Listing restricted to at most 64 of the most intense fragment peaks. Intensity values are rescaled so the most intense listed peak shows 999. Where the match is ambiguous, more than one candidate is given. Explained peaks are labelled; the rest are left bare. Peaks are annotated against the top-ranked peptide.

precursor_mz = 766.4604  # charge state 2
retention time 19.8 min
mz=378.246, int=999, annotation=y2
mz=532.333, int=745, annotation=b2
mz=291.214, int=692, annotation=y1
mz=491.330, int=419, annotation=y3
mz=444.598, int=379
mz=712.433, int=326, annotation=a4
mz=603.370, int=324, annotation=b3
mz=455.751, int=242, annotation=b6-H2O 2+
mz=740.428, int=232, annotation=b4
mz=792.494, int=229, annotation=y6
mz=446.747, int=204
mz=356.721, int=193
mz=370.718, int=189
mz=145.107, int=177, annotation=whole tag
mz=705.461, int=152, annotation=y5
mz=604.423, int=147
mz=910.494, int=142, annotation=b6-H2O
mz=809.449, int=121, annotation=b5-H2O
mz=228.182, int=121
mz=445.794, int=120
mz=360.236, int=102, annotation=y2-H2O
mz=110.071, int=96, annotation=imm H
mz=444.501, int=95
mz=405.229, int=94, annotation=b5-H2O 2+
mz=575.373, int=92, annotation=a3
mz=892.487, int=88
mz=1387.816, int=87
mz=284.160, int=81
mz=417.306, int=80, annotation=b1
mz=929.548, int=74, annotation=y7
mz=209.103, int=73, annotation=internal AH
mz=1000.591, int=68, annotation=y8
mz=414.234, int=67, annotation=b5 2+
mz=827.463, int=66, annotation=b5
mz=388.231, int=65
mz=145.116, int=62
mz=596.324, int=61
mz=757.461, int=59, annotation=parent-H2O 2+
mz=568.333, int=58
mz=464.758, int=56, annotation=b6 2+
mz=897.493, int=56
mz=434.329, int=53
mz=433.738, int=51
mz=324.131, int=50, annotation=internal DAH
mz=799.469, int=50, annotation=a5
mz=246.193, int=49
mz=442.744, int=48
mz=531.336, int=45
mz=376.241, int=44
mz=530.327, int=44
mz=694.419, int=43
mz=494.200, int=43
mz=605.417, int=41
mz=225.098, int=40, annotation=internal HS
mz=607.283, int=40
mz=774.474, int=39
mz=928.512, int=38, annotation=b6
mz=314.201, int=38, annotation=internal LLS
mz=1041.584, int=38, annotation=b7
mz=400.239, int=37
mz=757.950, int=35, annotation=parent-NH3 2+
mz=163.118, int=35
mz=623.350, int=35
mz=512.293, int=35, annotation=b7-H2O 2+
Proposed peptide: [+144.1021]-K[+144.1021]DAHSTLLSK[+144.1021] - confident
Modifications: an iTRAQ 4-plex tag on the N-terminus, an iTRAQ 4-plex tag on K1 and an iTRAQ 4-plex tag on K10 | Chemical formula: C59[13C]9H118N17[15N]3O19 | Theoretical neutral mass: 1530.9095 Da | Precursor error: -2.1 ppm | Bond coverage: 9 of 9 | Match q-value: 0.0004 | Protein's organism: Homo sapiens | Observed mass: 1530.906 Da | Residues whose order the peaks leave open: none

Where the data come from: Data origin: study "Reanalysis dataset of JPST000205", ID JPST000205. The biological source of the sample is Homo sapiens. Sample conditions: strain: HCT116; material: cells; health: colorectal cancer; itraq mix: metastatic clone (116, 117) vs non-metastatic parent clone (114, 115). Cleaved with trypsin. Source instrument: LTQ Orbitrap Velos.